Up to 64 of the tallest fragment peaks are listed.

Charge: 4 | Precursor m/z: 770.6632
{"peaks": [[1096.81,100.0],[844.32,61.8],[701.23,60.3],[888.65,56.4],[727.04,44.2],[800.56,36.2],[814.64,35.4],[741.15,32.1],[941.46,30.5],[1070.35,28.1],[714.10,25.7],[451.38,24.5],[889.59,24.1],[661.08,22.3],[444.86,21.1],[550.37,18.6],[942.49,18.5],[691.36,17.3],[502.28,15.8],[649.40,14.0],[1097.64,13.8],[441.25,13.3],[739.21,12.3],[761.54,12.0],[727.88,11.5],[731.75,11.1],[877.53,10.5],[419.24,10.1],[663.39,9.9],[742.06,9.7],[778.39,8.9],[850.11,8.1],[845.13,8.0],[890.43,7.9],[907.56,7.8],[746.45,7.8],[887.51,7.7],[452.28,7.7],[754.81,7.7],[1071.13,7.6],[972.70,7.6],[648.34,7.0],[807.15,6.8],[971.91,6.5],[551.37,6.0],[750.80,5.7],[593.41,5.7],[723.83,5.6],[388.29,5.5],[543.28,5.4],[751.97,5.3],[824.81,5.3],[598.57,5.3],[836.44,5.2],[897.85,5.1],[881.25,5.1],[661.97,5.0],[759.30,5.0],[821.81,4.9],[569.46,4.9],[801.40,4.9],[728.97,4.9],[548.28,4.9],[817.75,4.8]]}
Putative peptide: [TMTpro]-NPM[Oxidation]DYPVEDAFC[Carbamidomethyl]K[TMTpro]PQLVK[TMTpro], 99%
Chemical formula: C120[13C]21H222N26[15N]6O39S2; Theoretical neutral mass: 3078.6340 Da; Precursor error: -3.3 ppm; Intensity explained: 59%; Source protein: Retinoic acid-induced protein 3 (GPRC5A, Q8NFJ5); Protein positions: 273-290; Precursor neutral mass: 3078.624 Da
Annotated peaks:
451.38: y1 +K[TMTpro]
550.37: y2 +V
888.65: y5 +PQL
444.86: y5++
661.08: y6++ +K[TMTpro]
741.15: y7++ +C[Carbamidomethyl]
814.64: y8++ +F
850.11: y9++ +A
907.56: y10++ +D
1070.35: y13++ +PVE
714.10: y13+++
419.24: b1 +[TMTpro]-N
778.39: b4 +PM[Oxidation]D
941.46: b5 +Y
691.36: b9++
727.04: b10++ +A
800.56: b11++ +F
1096.81: b13++ +C[Carbamidomethyl]K[TMTpro]
663.39: b3 or y3
452.28: y1 M+1
551.37: y2 M+1
889.59: y5 M+1
942.49: b5 M+1

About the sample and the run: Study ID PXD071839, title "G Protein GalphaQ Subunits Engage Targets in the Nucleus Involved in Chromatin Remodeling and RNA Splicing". Material from Homo sapiens was analysed. Conditions of this sample: strain: HEK293A; material: cells; extract: streptavidin pulldown of biotinylated proteins; multiplexed conditions: Galphaq(Q209L)-TurboID, Galphaq(wild type)-TurboID, TurboID-CaaX control. Proteolysis: trypsin. Mass spectrometer: Orbitrap Fusion. Fragmentation method: CID. Expect fragment mass errors of up to 0.5 m/z.